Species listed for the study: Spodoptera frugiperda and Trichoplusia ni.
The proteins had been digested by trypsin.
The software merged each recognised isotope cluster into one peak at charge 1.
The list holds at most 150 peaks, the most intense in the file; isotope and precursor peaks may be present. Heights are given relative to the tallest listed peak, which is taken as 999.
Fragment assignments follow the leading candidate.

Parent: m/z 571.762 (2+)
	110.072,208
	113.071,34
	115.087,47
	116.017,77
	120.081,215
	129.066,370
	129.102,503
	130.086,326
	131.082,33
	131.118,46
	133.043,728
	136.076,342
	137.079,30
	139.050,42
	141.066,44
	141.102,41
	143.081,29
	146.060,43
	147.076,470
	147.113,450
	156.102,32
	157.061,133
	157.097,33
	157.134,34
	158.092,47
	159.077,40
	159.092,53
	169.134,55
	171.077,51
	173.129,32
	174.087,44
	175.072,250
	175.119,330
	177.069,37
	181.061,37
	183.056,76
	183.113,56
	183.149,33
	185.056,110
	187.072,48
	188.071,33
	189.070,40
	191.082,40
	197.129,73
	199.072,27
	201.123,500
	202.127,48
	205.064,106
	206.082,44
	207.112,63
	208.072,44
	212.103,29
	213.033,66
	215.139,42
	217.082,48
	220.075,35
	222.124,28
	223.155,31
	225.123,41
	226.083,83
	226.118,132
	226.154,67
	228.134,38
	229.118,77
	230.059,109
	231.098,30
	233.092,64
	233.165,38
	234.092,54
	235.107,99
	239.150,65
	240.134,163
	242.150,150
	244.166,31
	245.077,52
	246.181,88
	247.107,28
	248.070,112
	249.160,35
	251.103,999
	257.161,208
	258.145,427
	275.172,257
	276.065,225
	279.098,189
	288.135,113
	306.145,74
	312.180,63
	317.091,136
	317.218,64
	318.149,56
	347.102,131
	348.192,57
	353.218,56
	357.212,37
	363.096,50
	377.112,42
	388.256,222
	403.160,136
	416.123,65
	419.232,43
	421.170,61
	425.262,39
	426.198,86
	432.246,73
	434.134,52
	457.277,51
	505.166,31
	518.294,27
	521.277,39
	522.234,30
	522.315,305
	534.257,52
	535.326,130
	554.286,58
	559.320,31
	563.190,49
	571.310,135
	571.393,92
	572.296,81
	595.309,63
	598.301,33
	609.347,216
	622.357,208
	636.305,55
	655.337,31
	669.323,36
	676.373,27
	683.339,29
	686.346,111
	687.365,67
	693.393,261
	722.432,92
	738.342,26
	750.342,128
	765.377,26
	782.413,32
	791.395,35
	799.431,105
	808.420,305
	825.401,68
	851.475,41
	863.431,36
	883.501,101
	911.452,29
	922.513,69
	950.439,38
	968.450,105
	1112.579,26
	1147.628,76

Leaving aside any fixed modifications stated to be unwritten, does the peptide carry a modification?
Yes. On the peptide: carbamidomethylation on C3.

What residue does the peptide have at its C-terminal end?
K, that is, lysine.

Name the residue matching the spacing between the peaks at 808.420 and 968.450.
Measured gap 160.030 versus residue mass 160.031: a match to cysteine (C) with carbamidomethylation.

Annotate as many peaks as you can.
120.081 = immonium F, 129.102 = y1-H2O, 130.086 = y1-NH3, 133.043 = immonium C(cam), 147.076 = a2, 147.113 = y1, 157.061 = b2-H2O, 175.072 = b2, 257.161 = y2-H2O, 258.145 = y2-NH3, 275.172 = y2, 288.135 = internal ASF-H2O, 306.145 = internal ASF, 317.091 = b3-H2O, 347.102 = internal C(+57.02)DA, 348.192 = internal SFL, 363.096 = internal SC(+57.02)D, 388.256 = y3, 419.232 = internal ASFL, 421.170 = internal DASF, 434.134 = internal SC(+57.02)DA, 518.294 = y4-NH3, 535.326 = y4, 622.357 = y5, 676.373 = y6-NH3, 693.393 = y6, 791.395 = y7-NH3, 808.420 = y7, 950.439 = y8-H2O, 968.450 = y8

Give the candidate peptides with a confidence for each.
SSC(+57.02)DASFLQK
Conf.: almost certain
Next best: -

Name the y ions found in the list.
y1, y2, y3, y4, y5, y6, y7 and y8.

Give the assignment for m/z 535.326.
The peak at m/z 535.326 is the ion y4, which here means the last 4 residues (FLQK), charge 1+.

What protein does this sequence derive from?
Uncharacterized protein LOC118266696 (LOC118266696, A0A9R0EIH2, Spodoptera frugiperda), residues 225 to 234; the same sequence is also encoded elsewhere (other genes: 1).